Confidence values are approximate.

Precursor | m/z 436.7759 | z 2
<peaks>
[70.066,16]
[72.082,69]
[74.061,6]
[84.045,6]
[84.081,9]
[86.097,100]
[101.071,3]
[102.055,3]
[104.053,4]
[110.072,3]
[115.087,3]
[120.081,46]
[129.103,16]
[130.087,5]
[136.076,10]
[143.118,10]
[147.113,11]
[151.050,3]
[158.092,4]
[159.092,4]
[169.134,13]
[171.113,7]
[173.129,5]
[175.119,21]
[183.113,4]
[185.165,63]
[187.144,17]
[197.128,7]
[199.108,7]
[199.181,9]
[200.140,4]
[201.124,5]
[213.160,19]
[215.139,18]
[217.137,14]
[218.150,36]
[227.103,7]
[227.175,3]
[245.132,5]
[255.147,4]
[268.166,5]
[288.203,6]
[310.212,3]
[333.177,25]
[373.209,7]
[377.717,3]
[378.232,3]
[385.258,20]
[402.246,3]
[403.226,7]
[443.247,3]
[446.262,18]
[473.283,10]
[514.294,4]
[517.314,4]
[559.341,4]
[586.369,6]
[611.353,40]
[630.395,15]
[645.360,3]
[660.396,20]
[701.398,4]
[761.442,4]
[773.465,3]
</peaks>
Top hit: VLTIIN(+0.98)AK
Certainty: probable
Calculated monoisotopic mass: 871.5379 Da
Bonds covered: 6 of 7
Species: Sordaria macrospora
Neutral mass: 871.537 Da
Ions assigned: immonium V = 72.082 | immonium T = 74.061 | immonium K-NH3 = 84.081 | immonium L/I = 86.097 | y1-H2O = 129.103 | y1-NH3 = 130.087 | y1 = 147.113 | a2 = 185.165 | int(LT-CO) = 187.144 | int(LT-H2O) = 197.128 | int(II-CO) = 199.181 | y2-H2O = 200.140 | y2-NH3 = 201.124 | b2 = 213.160 | int(LT) = 215.139 | y2 = 218.150 | int(II) = 227.175 | y3 = 333.177 | y4 = 446.262 | y5 = 559.341 | y6 = 660.396

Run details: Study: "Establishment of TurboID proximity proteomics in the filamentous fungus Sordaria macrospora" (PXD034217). Organism(s): Sordaria macrospora. Sample conditions: material: mycelium; medium: Sordaria Westergaard's medium with 50 nM biotin and 40 mg/L arginine; time: 4 days growth; treatment: biotin boost 10 µM, 30 min; extract: biotin affinity purification (Strep-Tactin). Enzyme used for proteolysis: trypsin. These spectra were measured on Q Exactive HF. The peak lists were processed by MaxQuant, which moves fragments of known charge to their 1+ m/z.